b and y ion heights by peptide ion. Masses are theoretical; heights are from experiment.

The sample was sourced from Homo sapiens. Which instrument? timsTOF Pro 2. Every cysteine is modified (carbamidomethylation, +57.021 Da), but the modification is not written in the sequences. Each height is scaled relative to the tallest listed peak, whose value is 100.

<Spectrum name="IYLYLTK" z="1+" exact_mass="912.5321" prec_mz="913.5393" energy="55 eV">
<x>361.245 390.239 524.308 553.302 637.392 666.386 800.455</x>
<I>60 100 67 66 72 59 87</I>
<ion>"y3" "b3" "y4" "b4" "y5" "b5" "y6"</ion>
</Spectrum>

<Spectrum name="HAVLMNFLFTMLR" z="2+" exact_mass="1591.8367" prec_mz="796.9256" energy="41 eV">
<x>308.172 421.256 520.291 780.444 927.512 1041.555 1172.595 1384.748</x>
<I>92 61 81 43 100 22 79 37</I>
<ion>"b3" "b4" "y4" "y6" "y7" "y8" "y9" "y11"</ion>
</Spectrum>

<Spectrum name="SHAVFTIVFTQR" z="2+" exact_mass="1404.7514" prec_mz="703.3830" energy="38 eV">
<x>296.135 395.204 542.272 551.294 650.362 756.404 763.446 864.494 1002.541 1011.562 1110.631 1181.668</x>
<I>90 64 57 64 80 46 45 48 80 65 75 100</I>
<ion>"b3" "b4" "b5" "y4" "y5" "b7" "y6" "y7" "b9" "y8" "y9" "y10"</ion>
</Spectrum>

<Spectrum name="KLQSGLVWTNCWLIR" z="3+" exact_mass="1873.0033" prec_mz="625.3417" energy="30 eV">
<x>288.203 401.287 431.224 456.769 457.277 507.293 514.298 564.314 587.366 627.382 726.451 747.397 793.911 861.440 912.530 962.488 1013.578 1127.621 1148.567</x>
<I>25 84 66 65 52 33 21 38 40 24 100 28 55 42 23 42 34 21 30</I>
<ion>"y2" "y3" "y6(2+)" "b8(2+)" "b4" "b9(2+)" "b5" "b10(2+)" "y4" "b6" "b7" "y5" "b13(2+)" "y6" "b8" "y7" "b9" "b10" "y8"</ion>
</Spectrum>

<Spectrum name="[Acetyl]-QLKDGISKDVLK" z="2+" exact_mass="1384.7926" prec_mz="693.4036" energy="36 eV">
<x>412.255 527.282 584.304 602.387 689.419 697.388 802.503 859.525 912.515 974.552 1102.647</x>
<I>30 48 40 13 100 61 44 59 10 84 22</I>
<ion>"b3" "b4" "b5" "y5" "y6" "b6" "y7" "y8" "b8" "y9" "y10"</ion>
</Spectrum>